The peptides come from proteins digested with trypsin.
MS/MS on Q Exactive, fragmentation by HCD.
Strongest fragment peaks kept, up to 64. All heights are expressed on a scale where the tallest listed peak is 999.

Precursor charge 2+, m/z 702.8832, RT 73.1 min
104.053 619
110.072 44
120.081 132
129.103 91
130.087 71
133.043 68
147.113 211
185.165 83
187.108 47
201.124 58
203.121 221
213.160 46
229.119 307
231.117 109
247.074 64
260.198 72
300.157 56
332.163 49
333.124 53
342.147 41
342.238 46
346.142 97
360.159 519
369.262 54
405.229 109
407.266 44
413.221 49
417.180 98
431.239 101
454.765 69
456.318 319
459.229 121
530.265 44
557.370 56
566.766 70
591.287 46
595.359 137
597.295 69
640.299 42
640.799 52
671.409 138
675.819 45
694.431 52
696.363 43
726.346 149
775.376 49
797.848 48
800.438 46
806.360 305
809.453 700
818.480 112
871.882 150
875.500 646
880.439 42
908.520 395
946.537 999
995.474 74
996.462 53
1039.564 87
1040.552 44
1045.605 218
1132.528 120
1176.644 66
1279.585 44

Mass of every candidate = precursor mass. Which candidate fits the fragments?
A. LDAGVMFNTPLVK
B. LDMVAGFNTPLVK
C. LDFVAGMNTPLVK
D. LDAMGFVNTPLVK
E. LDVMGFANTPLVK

B, i.e. LDMVAGFNTPLVK. Counting the matched b and y ions gives 8 for A, 13 for B, 6 for C, 7 for D and 8 for E.

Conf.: 99%
Annotation: 104.05 (imm(M)), 120.08 (imm(F)), 129.10 (y1-H2O), 130.09 (y1-NH3), 147.11 (y1), 185.17 (int(LV-CO)), 201.12 (a2), 203.12 (int(MV-CO)), 213.16 (int(LV)), 229.12 (b2), 231.12 (int(MV)), 247.07 (int(DM)), 332.16 (a3), 342.15 (b3-H2O), 342.24 (y3-NH3), 346.14 (int(DMV)), 360.16 (b3), 417.18 (int(DMVA)), 456.32 (y4), 459.23 (b4), 530.27 (b5), 557.37 (y5), 671.41 (y6), 818.48 (y7), 875.50 (y8), 946.54 (y9), 1045.61 (y10), 1176.64 (y11)